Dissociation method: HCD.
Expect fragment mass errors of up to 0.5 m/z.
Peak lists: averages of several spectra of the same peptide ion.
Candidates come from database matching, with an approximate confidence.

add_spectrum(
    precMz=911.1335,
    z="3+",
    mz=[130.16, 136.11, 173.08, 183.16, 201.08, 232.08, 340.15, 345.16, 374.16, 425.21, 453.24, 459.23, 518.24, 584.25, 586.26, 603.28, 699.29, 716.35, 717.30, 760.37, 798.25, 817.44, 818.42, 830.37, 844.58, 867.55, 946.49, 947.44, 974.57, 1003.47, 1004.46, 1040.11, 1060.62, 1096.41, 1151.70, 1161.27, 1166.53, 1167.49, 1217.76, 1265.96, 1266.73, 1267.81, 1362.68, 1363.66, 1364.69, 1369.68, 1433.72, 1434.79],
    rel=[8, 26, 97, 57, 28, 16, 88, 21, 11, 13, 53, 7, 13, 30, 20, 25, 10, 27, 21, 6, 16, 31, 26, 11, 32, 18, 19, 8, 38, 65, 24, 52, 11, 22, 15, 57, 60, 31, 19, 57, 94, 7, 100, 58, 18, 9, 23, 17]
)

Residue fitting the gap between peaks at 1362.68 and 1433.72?
The separation is 71.04, consistent with alanine (A) at residue mass 71.04.

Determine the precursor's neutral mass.
A neutral mass of 2730.379 Da follows from (m/z − 1.00728) × 3.

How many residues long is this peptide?
25 residues.

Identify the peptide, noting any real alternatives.
1. TVPLEIMVDGDKAPVYGETLEELGR (secure, 99%)

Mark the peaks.
136.11: Imm-Y, 173.08: a2, 183.16: b2-H2O, 201.08: b2, 232.08: y2, 345.16: y3, 584.25: y10++, 586.26: y5-NH3, 603.28: y5, 699.29: y6-NH3, 716.35: y6, 817.44: y7, 830.37: y15-NH3++ or y15-H2O++, 844.58: y23+++, 867.55: y16++, 946.49: y8, 947.44: y8 13C, 974.57: y18++, 1003.47: y9, 1004.46: y9 13C, 1040.11: y19++, 1096.41: y20++, 1161.27: y21++, 1166.53: y10, 1167.49: y10 13C, 1217.76: y22++, 1265.96: y23++, 1362.68: y12, 1363.66: y12 13C, 1369.68: b13, 1433.72: y13, 1434.79: y13 13C